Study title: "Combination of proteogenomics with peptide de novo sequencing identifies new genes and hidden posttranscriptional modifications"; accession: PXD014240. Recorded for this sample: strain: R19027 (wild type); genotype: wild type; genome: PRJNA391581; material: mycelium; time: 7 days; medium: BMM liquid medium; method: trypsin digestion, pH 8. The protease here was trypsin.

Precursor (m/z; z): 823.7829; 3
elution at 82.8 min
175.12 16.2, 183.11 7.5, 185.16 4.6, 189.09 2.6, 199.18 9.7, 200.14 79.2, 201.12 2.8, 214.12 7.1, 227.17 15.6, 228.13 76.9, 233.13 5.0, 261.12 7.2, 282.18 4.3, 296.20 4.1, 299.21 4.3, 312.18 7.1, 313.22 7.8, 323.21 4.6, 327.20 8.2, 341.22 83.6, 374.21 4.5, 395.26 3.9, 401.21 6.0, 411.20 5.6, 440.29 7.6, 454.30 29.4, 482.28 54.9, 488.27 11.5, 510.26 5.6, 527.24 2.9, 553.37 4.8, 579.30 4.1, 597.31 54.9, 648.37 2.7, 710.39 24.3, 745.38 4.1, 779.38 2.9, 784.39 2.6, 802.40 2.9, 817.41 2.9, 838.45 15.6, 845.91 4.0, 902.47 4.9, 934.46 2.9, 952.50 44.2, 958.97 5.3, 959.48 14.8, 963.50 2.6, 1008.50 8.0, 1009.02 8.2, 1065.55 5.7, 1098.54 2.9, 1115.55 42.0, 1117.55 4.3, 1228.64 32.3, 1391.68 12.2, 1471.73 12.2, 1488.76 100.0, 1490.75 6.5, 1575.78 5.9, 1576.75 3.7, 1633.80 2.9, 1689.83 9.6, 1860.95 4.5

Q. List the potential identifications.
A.
- NILLVGGLGGSPYLYNQLN[Deamidated]GLHR (0.99)

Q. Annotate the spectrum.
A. y1 175.12; y2 312.18; y4 482.28; y5 597.31; y6 710.39; y7 838.45; y8 952.50; y9 1115.55; y10 1228.64; y12 1488.76; y13 1575.78; y15 1689.83; y18^2 958.97; y19^2 1008.50; b2 228.13; b3 341.22; b4 454.30; b5 553.37; y4-17^2 233.13; y9-17 1098.54; y12-17 1471.73; b3-18 323.21; a2 200.14; a3 313.22; int IL-28 199.18; int VGG 214.12; int IL 227.17; int PY 261.12; int LVGG 327.20; int PYL 374.21

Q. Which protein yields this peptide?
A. Actin-like ATPase domain-containing protein (SMACR_05288, A0A8S8ZKZ6), residues 427 to 449.

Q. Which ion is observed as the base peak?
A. m/z: 1488.76 | Ion: y12 | Description: the last 12 residues (PYLYNQLNGLHR), charge 1+

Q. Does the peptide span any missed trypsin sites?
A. No missed sites.